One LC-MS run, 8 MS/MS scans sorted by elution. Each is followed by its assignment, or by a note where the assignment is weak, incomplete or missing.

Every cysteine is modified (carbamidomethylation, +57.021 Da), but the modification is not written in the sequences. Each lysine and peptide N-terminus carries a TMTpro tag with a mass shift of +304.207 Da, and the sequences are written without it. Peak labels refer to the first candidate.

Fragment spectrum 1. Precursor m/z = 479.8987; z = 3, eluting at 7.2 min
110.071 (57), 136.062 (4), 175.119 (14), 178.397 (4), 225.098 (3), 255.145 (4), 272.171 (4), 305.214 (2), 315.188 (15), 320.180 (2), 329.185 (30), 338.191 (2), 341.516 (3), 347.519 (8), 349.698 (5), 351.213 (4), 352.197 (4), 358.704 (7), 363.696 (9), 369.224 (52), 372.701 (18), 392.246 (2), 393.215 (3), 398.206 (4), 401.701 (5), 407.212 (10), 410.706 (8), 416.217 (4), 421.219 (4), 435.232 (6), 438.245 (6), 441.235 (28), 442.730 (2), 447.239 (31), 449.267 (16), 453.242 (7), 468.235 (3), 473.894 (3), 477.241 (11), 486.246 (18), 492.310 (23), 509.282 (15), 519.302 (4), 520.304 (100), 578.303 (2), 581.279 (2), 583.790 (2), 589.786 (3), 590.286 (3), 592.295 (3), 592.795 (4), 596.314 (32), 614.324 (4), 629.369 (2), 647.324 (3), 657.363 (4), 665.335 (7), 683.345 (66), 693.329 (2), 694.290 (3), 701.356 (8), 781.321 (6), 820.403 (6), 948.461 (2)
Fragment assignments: 110.071 -> imm(H) | 175.119 -> y1 | 225.098 -> int(HS) | 255.145 -> y2-NH3 | 272.171 -> y2 | 305.214 -> intact tag | 320.180 -> b4-H2O^2+ | 329.185 -> b4^2+ | 351.213 -> y3-H2O | 352.197 -> y3-NH3 | 363.696 -> b5-H2O^2+ | 369.224 -> y3 | 372.701 -> b5^2+ | 392.246 -> b1 | 407.212 -> b6-H2O^2+ | 410.706 -> y8-H3PO4^2+ | 416.217 -> b6^2+ | 438.245 -> y4-H3PO4 | 442.730 -> b7-H2O^2+ | 447.239 -> parent-H3PO4^3+ | 449.267 -> b2 | 473.894 -> parent-H2O^3+ | 486.246 -> b8-H3PO4^2+ | 492.310 -> a3 | 509.282 -> y5-H3PO4 | 520.304 -> b3 | 596.314 -> y6-H3PO4 | 629.369 -> a4 | 657.363 -> b4 | 683.345 -> y7-H3PO4 | 694.290 -> y6 | 781.321 -> y7 | 820.403 -> y8-H3PO4 | 948.461 -> y10-H3PO4
Proposed peptide: SGAHSSAS(ph)PPR - fairly confident or SGAHSS(ph)ASPPR - doubtful
Localization is not certain.
Residues whose order the peaks leave open: A7-S8

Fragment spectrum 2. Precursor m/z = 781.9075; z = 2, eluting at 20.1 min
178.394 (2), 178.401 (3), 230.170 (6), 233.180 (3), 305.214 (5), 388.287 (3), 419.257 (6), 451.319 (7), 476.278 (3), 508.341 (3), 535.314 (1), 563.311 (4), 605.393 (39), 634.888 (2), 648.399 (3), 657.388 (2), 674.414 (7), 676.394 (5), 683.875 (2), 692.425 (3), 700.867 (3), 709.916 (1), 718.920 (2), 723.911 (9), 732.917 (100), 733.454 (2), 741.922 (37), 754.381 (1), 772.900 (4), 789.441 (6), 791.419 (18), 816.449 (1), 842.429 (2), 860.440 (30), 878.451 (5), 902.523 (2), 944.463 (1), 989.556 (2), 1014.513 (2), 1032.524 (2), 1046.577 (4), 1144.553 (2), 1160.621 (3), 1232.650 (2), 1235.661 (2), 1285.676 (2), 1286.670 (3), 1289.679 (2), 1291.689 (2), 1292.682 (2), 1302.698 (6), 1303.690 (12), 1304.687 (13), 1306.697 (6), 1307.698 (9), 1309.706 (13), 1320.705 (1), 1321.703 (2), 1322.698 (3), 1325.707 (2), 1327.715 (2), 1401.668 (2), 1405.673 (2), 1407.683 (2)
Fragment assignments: 305.214 -> intact tag | 419.257 -> b1 | 451.319 -> y1 | 476.278 -> b2 | 508.341 -> y2 | 535.314 -> a3 | 563.311 -> b3 | 605.393 -> y3 | 648.399 -> a4 | 674.414 -> y4-H3PO4 | 676.394 -> b4 | 732.917 -> parent-H3PO4^2+ | 754.381 -> y4-H2O | 772.900 -> parent-H2O^2+ | 789.441 -> y5-H3PO4 | 791.419 -> b5 | 860.440 -> b6-H3PO4 | 902.523 -> y6-H3PO4 | 989.556 -> y7-H3PO4 | 1014.513 -> b8-H3PO4 | 1046.577 -> y8-H3PO4 | 1144.553 -> y8
Proposed peptide: NGSLDS(ph)PGK - confident
Residues whose order the peaks leave open: none

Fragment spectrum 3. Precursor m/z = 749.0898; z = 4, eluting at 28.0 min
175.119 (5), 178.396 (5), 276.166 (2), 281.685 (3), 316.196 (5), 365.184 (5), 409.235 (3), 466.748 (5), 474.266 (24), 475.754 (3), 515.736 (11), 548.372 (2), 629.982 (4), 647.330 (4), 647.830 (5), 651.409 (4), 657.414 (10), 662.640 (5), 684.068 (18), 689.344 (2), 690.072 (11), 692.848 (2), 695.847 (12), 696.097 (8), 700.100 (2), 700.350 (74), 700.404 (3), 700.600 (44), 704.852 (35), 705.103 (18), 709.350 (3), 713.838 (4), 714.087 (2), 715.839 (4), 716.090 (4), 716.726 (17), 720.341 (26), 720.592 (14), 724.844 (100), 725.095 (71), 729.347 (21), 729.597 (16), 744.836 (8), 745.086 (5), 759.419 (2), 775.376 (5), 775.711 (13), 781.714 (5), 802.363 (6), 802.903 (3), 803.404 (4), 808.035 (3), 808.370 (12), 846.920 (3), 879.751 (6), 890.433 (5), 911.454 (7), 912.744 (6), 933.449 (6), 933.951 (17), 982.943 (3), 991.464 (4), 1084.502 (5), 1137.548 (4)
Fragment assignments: 175.119 -> y1 | 276.166 -> y2 | 281.685 -> b2^2+ | 316.196 -> b3-H3PO4^2+ | 365.184 -> b3^2+ | 409.235 -> b4-H3PO4^2+ | 466.748 -> b5-H3PO4^2+ | 474.266 -> y4 | 515.736 -> b5^2+ | 647.330 -> y12-H3PO4^2+ | 647.830 -> y12-H3PO4^2+ isotope | 744.836 -> parent-NH3^4+ | 745.086 -> parent-NH3^4+ isotope | 802.903 -> y15-H3PO4^2+ | 803.404 -> y15-H3PO4^2+ isotope | 911.454 -> y9-H3PO4 | 933.449 -> y18-H3PO4^2+ | 1137.548 -> y11-H3PO4
Proposed peptide: TRS(ph)WDSSSPVDRPEPEAAS(ph)PTTR - fairly confident or T(ph)RSWDSSSPVDRPEPEAAS(ph)PTTR - doubtful
Localization is not certain.
Residues whose order the peaks leave open: T1-R2, W4-D5, S6-S19, P20-T21

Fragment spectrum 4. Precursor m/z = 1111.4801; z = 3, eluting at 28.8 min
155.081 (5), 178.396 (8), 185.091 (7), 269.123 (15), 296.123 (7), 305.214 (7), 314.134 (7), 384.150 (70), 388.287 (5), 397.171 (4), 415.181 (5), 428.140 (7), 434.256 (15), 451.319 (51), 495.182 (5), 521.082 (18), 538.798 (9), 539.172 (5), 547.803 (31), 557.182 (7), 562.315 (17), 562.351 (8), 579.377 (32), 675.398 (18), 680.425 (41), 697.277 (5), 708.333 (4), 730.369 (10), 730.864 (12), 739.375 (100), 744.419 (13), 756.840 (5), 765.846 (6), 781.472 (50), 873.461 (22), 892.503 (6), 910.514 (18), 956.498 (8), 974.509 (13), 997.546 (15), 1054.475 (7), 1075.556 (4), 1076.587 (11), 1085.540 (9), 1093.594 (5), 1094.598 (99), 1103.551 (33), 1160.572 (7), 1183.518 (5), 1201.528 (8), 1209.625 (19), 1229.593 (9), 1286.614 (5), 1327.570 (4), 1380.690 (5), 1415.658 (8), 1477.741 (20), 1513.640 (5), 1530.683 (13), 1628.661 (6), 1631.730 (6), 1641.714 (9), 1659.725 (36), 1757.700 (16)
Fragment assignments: 155.081 -> int(PG) | 185.091 -> int(PS) | 269.123 -> int(PGN) | 296.123 -> int(PSE-H2O) | 305.214 -> intact tag | 314.134 -> int(PSE) | 384.150 -> int(PGND) | 415.181 -> int(PSET) | 434.256 -> b1 | 451.319 -> y1 | 538.798 -> y7-H2O^2+ | 547.803 -> y7^2+ | 562.315 -> b2 | 562.351 -> y2-NH3 | 579.377 -> y2 | 675.398 -> b3 | 680.425 -> y3 | 730.369 -> y11-H2O^2+ | 730.864 -> y11-NH3^2+ | 739.375 -> y11^2+ | 744.419 -> b4-H3PO4 | 781.472 -> y4 | 873.461 -> b5-H3PO4 | 892.503 -> y5-H2O | 910.514 -> y5 | 974.509 -> b6-H3PO4 | 997.546 -> y6 | 1054.475 -> b6-H2O | 1076.587 -> y7-H2O | 1094.598 -> y7 | 1103.551 -> b7-H3PO4 | 1160.572 -> b8-H3PO4 | 1183.518 -> b7-H2O | 1201.528 -> b7 | 1209.625 -> y8 | 1327.570 -> b9-H3PO4 | 1380.690 -> y10 | 1477.741 -> y11 | 1513.640 -> b11-H3PO4 | 1628.661 -> b12-H3PO4 | 1757.700 -> b13-H3PO4
Proposed peptide: EQLS(ph)ETEGS(ph)GEDEPGNDPSETTQK - confident
Residues whose order the peaks leave open: S4-E7, G8-E13, G15-N16

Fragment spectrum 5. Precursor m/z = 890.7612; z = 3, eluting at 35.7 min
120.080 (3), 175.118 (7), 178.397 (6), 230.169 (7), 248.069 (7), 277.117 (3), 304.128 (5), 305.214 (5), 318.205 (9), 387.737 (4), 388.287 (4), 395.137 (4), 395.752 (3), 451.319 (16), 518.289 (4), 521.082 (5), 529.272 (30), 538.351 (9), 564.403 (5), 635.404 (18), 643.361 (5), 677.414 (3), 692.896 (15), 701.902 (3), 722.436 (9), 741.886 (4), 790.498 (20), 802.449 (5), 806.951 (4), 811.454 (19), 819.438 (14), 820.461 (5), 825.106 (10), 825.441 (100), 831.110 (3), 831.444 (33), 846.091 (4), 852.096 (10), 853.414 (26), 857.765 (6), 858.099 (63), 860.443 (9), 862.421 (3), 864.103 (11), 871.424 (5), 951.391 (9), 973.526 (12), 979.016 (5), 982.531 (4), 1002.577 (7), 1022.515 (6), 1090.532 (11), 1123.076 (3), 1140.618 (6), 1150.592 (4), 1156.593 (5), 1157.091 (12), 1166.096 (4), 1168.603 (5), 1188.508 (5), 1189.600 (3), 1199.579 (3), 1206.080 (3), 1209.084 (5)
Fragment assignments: 175.118 -> y1 | 305.214 -> intact tag | 518.289 -> b3-H3PO4 | 529.272 -> y4 | 643.361 -> y9-H3PO4^2+ | 692.896 -> y10-H3PO4^2+ | 741.886 -> y10^2+ | 806.951 -> y12-H3PO4^2+ | 811.454 -> b10-H3PO4^2+ | 853.414 -> y8-H3PO4 | 858.099 -> parent-H3PO4^3+ | 860.443 -> b10^2+ | 862.421 -> b6-H3PO4 | 951.391 -> y8 | 1022.515 -> b14-H3PO4^2+ | 1090.532 -> b8-H3PO4 | 1188.508 -> b8 | 1189.600 -> b9-H3PO4
Proposed peptide: SGS(ph)SQELDVKPSAS(ph)PQER - tentative or S(ph)GSSQELDVKPSAS(ph)PQER - doubtful
Localization is not certain.

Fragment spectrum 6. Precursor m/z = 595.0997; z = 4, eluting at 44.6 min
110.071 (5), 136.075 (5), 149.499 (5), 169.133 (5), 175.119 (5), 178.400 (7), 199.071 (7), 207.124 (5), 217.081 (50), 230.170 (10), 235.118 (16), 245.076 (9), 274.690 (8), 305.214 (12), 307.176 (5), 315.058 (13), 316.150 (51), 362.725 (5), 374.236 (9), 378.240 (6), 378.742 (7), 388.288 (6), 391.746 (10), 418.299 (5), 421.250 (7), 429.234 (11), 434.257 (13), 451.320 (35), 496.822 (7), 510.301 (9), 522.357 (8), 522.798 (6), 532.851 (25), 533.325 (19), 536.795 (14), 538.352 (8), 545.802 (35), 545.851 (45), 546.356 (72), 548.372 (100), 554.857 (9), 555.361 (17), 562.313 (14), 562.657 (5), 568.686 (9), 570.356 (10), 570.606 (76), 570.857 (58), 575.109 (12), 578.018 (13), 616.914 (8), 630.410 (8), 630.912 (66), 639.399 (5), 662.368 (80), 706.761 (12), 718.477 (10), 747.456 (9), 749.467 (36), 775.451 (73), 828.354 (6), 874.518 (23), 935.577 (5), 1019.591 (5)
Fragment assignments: 110.071 -> imm(H) | 274.690 -> y2^2+ | 305.214 -> intact tag | 391.746 -> y4^2+ | 451.320 -> y1 | 510.301 -> y7-H3PO4^2+ | 532.851 -> b4^2+ | 533.325 -> b2 | 548.372 -> y2 | 570.606 -> parent-H3PO4^4+ | 570.857 -> parent-H3PO4^4+ isotope | 630.912 -> b6^2+ | 749.467 -> b9-H3PO4^2+ | 1019.591 -> y7-H3PO4
Proposed peptide: VEVKPVPAS(ph)PHPK - fairly confident
Residues whose order the peaks leave open: V1-E2, V3-K4, P5-V6, P7-S9, P10-H11

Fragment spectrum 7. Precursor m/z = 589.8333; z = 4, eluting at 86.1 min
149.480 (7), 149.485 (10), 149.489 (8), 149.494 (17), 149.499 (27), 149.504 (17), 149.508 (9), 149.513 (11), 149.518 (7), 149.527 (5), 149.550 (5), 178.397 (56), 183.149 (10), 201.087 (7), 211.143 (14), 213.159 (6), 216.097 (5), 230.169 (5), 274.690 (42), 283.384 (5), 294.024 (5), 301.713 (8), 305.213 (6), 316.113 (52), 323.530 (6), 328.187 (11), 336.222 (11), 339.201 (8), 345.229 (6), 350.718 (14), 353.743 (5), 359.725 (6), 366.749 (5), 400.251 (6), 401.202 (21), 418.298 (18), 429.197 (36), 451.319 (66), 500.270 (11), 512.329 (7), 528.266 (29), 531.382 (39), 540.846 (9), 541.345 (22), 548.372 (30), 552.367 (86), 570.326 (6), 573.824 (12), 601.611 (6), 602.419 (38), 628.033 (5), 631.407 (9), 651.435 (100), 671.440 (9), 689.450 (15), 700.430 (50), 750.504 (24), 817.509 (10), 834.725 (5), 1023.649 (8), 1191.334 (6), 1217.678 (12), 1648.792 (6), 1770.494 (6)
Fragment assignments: 274.690 -> y2^2+ | 305.213 -> intact tag | 339.201 -> int(GAPL) | 359.725 -> y4-H3PO4^2+ | 418.298 -> b1 | 451.319 -> y1 | 531.382 -> b2 | 548.372 -> y2 | 570.326 -> y7^2+ | 602.419 -> b3 | 631.407 -> y3-H3PO4 | 671.440 -> b4-H2O | 689.450 -> b4 | 817.509 -> b5 | 1217.678 -> b10
Proposed peptide: LLASQGSQGAPLLST(ph)PK - leaning or LLASQGSQGAPLLS(ph)TPK - doubtful
Localization is not certain.

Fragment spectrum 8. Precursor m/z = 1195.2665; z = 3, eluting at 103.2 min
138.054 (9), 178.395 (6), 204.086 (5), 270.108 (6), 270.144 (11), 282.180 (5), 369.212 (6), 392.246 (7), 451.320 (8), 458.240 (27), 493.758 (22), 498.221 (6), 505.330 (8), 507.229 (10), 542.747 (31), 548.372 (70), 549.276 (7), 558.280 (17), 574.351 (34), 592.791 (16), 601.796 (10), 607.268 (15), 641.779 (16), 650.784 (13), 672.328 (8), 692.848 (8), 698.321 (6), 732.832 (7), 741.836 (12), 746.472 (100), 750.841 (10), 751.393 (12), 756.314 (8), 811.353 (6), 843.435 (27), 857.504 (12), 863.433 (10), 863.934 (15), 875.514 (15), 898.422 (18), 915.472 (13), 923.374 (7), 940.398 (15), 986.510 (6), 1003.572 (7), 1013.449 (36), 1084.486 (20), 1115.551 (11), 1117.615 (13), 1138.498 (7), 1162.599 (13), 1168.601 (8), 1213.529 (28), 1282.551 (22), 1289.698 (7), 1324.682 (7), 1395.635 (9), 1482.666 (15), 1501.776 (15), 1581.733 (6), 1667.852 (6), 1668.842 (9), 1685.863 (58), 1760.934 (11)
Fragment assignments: 392.246 -> b1 | 451.320 -> y1 | 498.221 -> int(PSPDT) | 505.330 -> b2 | 548.372 -> y2 | 574.351 -> b3-H3PO4 | 672.328 -> b3 | 746.472 -> y4 | 751.393 -> y11^2+ | 843.435 -> y13^2+ | 857.504 -> y5-H2O | 875.514 -> y5 | 898.422 -> b5 | 915.472 -> b6-H3PO4 | 986.510 -> b7-H3PO4 | 1003.572 -> y6 | 1013.449 -> b6 | 1084.486 -> b7 | 1115.551 -> b8-H3PO4 | 1117.615 -> y7 | 1162.599 -> parent-H3PO4^3+ | 1213.529 -> b8 | 1282.551 -> b9-H2O | 1289.698 -> y9 | 1395.635 -> b10-H2O | 1482.666 -> b11-H2O | 1501.776 -> y11 | 1581.733 -> b12-H2O | 1667.852 -> y13-H2O | 1668.842 -> y13-NH3 | 1685.863 -> y13
Proposed peptide: SLS(ph)PEDAESLSVLSVPSPDTANQEPTPK - confident
Residues whose order the peaks leave open: P4-E5, S9-V15, P16-S17, P18-D19, T20-A21, P25-T26

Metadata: Derived from Homo sapiens. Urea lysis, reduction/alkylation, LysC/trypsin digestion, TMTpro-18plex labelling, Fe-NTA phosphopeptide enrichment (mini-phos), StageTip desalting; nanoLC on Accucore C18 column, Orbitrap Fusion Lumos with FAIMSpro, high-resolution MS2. Sample details: extract: phosphopeptide enrichment (Fe-NTA). The peptides result from digestion with trypsin. Which instrument and fragmentation? Orbitrap Fusion Lumos and HCD.